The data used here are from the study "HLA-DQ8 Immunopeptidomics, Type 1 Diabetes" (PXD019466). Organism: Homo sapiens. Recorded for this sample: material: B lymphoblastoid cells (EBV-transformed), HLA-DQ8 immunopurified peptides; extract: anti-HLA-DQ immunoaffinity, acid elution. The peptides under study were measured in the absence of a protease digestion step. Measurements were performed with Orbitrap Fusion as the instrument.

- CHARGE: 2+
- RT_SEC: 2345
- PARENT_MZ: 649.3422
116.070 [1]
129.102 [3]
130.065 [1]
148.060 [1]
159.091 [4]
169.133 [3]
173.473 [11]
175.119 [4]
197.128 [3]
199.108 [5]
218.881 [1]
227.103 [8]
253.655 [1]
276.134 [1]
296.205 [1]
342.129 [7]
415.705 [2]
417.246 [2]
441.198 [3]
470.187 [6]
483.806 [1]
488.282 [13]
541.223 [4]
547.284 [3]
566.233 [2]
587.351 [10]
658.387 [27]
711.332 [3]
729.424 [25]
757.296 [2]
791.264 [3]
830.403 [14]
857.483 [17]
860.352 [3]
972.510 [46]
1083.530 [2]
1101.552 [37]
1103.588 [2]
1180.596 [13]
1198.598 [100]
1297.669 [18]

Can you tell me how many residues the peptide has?
Its length is 12 residues.

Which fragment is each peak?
[(175.119, "y1"), (417.246, "y3"), (488.282, "y4"), (587.351, "y5"), (658.387, "y6"), (729.424, "y7"), (857.483, "y8"), (972.510, "y9"), (1101.552, "y10"), (1198.598, "y11"), (197.128, "b2"), (441.198, "b4"), (711.332, "b7"), (1180.596, "y11-H2O"), (169.133, "a2"), (1297.669, "parent"), (199.108, "int PE-CO"), (227.103, "int PE"), (342.129, "int PED"), (470.187, "int PEDQ"), (541.223, "int PEDQA")]

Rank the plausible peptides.
VPEDQAAVALER
Probability: 99%

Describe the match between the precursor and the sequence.
The computed m/z is 649.3410; the error is therefore +1.9 ppm.

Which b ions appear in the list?
b2, b4 and b7.